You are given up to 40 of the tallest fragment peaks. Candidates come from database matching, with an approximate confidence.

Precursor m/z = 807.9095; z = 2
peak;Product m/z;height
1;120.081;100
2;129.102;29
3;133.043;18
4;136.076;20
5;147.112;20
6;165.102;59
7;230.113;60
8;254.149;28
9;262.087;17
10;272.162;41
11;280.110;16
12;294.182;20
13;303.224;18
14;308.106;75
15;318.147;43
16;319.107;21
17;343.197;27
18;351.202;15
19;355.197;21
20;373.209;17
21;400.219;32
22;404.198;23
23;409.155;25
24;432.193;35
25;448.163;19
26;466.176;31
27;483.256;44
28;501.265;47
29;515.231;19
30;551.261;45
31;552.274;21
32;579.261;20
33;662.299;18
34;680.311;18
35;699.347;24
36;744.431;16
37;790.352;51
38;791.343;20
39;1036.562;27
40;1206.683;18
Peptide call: FC[Carbamidomethyl]TGLTQIE[Carbamidomethyl]TLFK
Posterior probability: 70%
Neutral mass: 1613.804 Da
Explained peaks: 120.081 [immonium F], 129.102 [y1-H2O], 133.043 [immonium C(cam)], 147.112 [y1], 254.149 [internal-TGL-H2O], 272.162 [internal-TGL], 280.110 [a2], 294.182 [y2], 308.106 [b2], 319.107 [internal-C[Carbamidomethyl]TG], 343.197 [internal-LTQ], 373.209 [internal-TGLT], 400.219 [internal-GLTQ], 409.155 [b3], 432.193 [internal-C[Carbamidomethyl]TGL], 448.163 [b4-H2O], 466.176 [b4], 579.261 [b5], 662.299 [b6-H2O], 680.311 [b6], 790.352 [b7-H2O], 791.343 [b7-NH3], 1036.562 [y8], 1206.683 [y10]

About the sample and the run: Derived from Homo sapiens. Recorded for this sample: material: frontal cortex; clinical group: normal. The proteins were cleaved with trypsin. The fragmentation method was HCD, and the measurements were made on Q Exactive HF.